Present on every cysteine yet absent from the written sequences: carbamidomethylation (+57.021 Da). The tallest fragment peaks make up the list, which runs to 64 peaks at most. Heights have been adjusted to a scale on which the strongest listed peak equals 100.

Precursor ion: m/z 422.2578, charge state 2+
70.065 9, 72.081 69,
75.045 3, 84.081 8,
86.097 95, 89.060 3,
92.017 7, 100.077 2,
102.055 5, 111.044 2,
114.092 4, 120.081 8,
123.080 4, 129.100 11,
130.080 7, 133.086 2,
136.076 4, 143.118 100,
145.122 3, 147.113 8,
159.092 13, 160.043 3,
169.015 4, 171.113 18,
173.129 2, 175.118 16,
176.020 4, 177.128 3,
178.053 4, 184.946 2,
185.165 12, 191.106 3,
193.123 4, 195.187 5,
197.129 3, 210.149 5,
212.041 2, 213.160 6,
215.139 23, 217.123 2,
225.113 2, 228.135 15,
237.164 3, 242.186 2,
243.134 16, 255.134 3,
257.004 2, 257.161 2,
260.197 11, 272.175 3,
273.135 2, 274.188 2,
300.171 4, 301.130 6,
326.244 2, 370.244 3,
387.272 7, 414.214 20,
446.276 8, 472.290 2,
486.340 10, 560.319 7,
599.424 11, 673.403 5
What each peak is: 72.081 = immonium V, 84.081 = immonium K-NH3, 86.097 = immonium L/I, 143.118 = a2, 147.113 = y1, 159.092 = immonium W, 171.113 = b2, 185.165 = int VI-CO, 213.160 = int VI, 228.135 = int IN, 242.186 = y2-H2O, 260.197 = y2, 272.175 = int WL-CO, 273.135 = int NW-CO, 300.171 = int WL, 301.130 = int NW, 414.214 = int INW, 446.276 = y3, 560.319 = y4, 673.403 = y5
Top candidate: AVINWLK (near certain, 98%)
Mods: none | Calculated mass: 842.5014 Da | Matched intensity: 65% | Bonds covered: 5 of 6

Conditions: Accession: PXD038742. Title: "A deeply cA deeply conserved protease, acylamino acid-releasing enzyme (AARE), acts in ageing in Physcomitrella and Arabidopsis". Protonema extracts; anti-GFP (GFP-Trap) immunoprecipitation of Citrine-tagged AARE; SDS-PAGE band excision or on-bead trypsin digestion, C18 StageTips; nanoLC-MS/MS on Orbitrap Q Exactive Plus; Mascot and MaxQuant label-free quantification. Sample conditions: organism: Physcomitrella patens. The digestion used trypsin.